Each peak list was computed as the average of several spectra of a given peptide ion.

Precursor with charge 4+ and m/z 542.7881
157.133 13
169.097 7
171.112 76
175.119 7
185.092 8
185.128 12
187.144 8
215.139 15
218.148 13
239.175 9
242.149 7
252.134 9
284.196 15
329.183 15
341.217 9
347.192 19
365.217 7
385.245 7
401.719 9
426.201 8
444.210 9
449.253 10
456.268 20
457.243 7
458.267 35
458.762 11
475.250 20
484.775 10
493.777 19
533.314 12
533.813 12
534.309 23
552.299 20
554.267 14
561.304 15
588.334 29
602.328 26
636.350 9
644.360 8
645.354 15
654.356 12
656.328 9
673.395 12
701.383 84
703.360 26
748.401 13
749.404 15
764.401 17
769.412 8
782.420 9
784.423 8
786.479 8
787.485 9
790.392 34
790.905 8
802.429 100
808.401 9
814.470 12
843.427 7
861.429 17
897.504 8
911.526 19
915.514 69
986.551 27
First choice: ETANRPLKGATPAASDIQEAK (probable)
PTMs: none
Formula: C91H154N28O33
Explained intensity: 25%
Cleavages seen: 8 of 20
Protein match: Proline/betaine transporter (proP, P0C0L7)
Residues whose order the peaks leave open: E1-L7, K8-A13, A20-K21
Ion assignments:
- y7, 790.39
- y5, 588.33
- y6, 703.36
- y4, 475.25
- y3, 347.19
- b7-H2O, 764.40
- y8, 861.43
- b13-H2O^2+, 645.35
- b11-H2O^2+, 561.30
- y3-H2O, 329.18
- b5-H2O, 554.27
- y2, 218.15
- b13^2+, 654.36
- internal SDIQ, 444.21
- b7, 782.42
- b16^2+, 790.91
- y4-H2O, 457.24
- y8-H2O, 843.43

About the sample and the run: Source organism: Escherichia coli. MS2 fragmentation method: HCD.